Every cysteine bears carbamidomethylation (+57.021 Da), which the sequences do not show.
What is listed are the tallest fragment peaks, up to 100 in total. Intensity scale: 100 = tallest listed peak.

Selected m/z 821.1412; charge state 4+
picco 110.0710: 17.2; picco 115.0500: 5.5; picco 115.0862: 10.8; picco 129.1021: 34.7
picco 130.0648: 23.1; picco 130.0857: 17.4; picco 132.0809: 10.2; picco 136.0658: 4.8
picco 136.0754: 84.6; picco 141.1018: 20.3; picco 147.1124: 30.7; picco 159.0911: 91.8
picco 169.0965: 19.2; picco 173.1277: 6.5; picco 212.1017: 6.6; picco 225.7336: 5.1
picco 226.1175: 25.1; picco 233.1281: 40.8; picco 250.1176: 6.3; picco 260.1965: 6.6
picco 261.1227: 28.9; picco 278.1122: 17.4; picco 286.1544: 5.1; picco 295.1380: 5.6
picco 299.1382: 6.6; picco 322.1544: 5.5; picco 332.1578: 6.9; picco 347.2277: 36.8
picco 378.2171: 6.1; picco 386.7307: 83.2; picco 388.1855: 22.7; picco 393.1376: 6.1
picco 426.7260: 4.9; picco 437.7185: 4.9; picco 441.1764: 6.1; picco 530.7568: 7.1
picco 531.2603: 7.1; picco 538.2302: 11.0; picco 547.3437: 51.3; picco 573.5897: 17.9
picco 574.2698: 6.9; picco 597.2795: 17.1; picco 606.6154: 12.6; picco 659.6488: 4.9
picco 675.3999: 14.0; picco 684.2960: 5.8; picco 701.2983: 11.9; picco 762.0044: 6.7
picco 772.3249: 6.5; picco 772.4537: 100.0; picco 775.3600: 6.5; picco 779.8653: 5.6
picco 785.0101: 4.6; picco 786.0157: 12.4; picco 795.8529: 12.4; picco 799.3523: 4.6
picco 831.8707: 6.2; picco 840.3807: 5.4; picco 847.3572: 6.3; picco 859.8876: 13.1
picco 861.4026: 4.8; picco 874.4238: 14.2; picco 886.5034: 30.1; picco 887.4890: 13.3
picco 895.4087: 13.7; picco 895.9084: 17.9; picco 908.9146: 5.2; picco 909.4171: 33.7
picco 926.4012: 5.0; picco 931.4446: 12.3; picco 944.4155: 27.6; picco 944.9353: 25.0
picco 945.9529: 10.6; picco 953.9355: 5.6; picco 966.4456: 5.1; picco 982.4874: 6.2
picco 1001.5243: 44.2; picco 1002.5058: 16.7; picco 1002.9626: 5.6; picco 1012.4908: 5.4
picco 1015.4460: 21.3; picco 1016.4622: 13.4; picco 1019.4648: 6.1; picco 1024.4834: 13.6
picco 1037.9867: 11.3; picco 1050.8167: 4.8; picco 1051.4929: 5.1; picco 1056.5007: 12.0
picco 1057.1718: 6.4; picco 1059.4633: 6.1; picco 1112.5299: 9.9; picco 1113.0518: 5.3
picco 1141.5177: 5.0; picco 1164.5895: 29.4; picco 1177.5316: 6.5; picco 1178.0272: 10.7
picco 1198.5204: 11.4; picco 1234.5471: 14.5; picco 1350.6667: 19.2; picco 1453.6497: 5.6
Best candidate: (+43.01)-APYYNYKDPAGHFHQVWYDNPQSISLK
Conf.: firm, 98%
Theoretical neutral mass: 3280.5366 Da | Bond coverage: 13 of 26 | From protein: Di-N-acetylchitobiase (CTBS, Q01459) | Observed mass: 3280.536 Da | Order taken from the database: N5-V16, S23-I24
Identified fragments:
- 772.4537: y(7)
- 159.0911: W immonium
- 136.0754: Y immonium
- 386.7307: y(7)++
- 547.3437: y(5)
- 1001.5243: y(9)
- 233.1281: int. PY-CO
- 347.2277: y(3)
- 129.1021: y(1)-H2O
- 147.1124: y(1)
- 886.5034: y(8)
- 1164.5895: y(10)
- 261.1227: int. PY
- 226.1175: int. PQ
- 141.1018: int. PA-CO
- 169.0965: int. PA
- 1350.6667: y(11)
- 278.1122: int. YN
- 130.0857: y(1)-NH3
- 110.0710: H immonium
- 675.3999: y(6)
- 1056.5007: y(26)+++
- 1198.5204: b(19)++
- 538.2302: b(4)
- 260.1965: y(2)
- 212.1017: b(2)
- 250.1176: int. YN-CO
- 393.1376: int. YDN
- 378.2171: y(7)-NH3++
- 441.1764: int. YYN
- 115.0500: b(1)
- 966.4456: b(16)++
- 286.1544: int. VW
- 926.4012: b(7)-NH3
- 799.3523: b(19)+++

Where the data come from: Species sampled: Homo sapiens. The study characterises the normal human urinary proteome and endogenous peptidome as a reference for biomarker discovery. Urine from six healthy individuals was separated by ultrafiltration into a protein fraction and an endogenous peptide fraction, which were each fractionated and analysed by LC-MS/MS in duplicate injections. Fragmented by HCD.